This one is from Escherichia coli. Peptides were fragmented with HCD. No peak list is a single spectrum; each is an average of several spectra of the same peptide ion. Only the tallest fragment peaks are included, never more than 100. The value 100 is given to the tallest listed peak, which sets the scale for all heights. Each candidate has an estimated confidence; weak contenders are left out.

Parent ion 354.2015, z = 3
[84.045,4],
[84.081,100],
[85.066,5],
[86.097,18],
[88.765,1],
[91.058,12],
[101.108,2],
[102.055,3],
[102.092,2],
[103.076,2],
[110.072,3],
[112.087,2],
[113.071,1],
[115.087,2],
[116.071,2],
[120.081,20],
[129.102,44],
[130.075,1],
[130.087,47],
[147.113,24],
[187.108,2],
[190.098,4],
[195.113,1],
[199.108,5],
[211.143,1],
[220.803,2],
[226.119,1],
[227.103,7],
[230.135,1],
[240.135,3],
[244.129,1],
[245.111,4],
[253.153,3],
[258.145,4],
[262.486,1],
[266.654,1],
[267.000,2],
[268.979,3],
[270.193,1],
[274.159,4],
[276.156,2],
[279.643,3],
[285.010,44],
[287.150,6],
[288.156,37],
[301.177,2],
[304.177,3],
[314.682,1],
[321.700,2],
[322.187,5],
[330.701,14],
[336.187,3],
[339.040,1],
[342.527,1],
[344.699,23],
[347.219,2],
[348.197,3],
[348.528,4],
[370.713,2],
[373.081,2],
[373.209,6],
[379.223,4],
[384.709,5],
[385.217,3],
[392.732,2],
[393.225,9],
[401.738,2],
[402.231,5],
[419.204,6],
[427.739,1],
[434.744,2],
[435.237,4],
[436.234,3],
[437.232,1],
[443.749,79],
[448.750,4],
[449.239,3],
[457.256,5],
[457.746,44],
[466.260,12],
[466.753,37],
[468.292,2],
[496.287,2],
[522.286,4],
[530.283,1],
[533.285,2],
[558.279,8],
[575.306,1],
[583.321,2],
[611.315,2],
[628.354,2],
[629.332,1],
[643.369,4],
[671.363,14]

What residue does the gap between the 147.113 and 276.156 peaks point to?
Gap of 129.043 observed, consistent with residue mass 129.043 for glutamate (E).

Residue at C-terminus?
Lysine (K).

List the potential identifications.
FRDRLPEK
Match confidence: 0.99
Other candidates: n/a

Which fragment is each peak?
[(84.081, "immonium K-NH3"), (130.087, "y1-NH3"), (457.746, "b7 2+"), (129.102, "y1-H2O"), (288.156, "b4 2+"), (147.113, "y1"), (344.699, "b5 2+"), (120.081, "immonium F"), (86.097, "immonium L/I"), (671.363, "b5-NH3"), (393.225, "b6 2+"), (558.279, "b4-NH3"), (373.209, "y3"), (419.204, "b3"), (287.150, "b2-NH3"), (384.709, "b6-NH3 2+"), (348.528, "precursor-NH3 3+"), (258.145, "y2-H2O"), (84.045, "immonium E-H2O"), (102.055, "immonium E"), (279.643, "b4-NH3 2+"), (336.187, "b5-NH3 2+"), (348.197, "precursor-H2O 3+"), (304.177, "b2"), (385.217, "internal DRL"), (112.087, "immonium R-NH3"), (321.700, "y5 2+"), (101.108, "immonium K"), (496.287, "internal RLPE"), (187.108, "y3 2+"), (276.156, "y2"), (575.306, "b4")]